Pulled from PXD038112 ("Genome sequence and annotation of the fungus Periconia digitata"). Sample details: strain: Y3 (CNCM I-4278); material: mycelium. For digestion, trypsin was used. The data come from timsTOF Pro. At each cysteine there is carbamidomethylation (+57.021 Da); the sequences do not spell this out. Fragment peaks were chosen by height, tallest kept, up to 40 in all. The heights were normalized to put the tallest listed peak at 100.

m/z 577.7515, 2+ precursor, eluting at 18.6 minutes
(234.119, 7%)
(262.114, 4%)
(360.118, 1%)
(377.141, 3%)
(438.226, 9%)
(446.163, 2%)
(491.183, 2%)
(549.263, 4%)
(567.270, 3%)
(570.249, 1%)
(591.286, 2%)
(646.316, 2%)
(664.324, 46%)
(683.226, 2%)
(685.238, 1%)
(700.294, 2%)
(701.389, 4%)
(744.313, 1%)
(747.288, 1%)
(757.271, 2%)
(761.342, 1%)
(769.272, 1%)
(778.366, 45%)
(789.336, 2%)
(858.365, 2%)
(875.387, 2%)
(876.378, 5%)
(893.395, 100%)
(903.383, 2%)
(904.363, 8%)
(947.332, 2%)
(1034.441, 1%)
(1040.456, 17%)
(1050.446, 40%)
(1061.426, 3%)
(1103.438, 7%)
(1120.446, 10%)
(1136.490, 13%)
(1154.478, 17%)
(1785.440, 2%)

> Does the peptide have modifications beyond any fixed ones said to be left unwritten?
No, there is none to report.

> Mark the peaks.
234.12,a2
262.11,b2
360.12,b3-NH3
377.14,b3
438.23,y4
491.18,b4
549.26,y5-H2O
567.27,y5
646.32,y6-H2O
664.32,y6
761.34,y7-NH3
778.37,y7
875.39,y8-H2O
876.38,y8-NH3
893.40,y8
1040.46,y9

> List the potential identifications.
NFDNPESGFK (prob. 0.99)

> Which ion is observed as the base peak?
m/z 893.395 is assigned as y8, that is, the last 8 residues (DNPESGFK), charge 1+.

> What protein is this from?
Mitochondrial carrier protein (PDIGIT_LOCUS6697, A0A9W4XIX9), residues 261 to 270.

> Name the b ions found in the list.
b2, b3 and b4.

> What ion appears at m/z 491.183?
Identity of m/z 491.183: b4 - the first 4 residues (NFDN), charge 1+.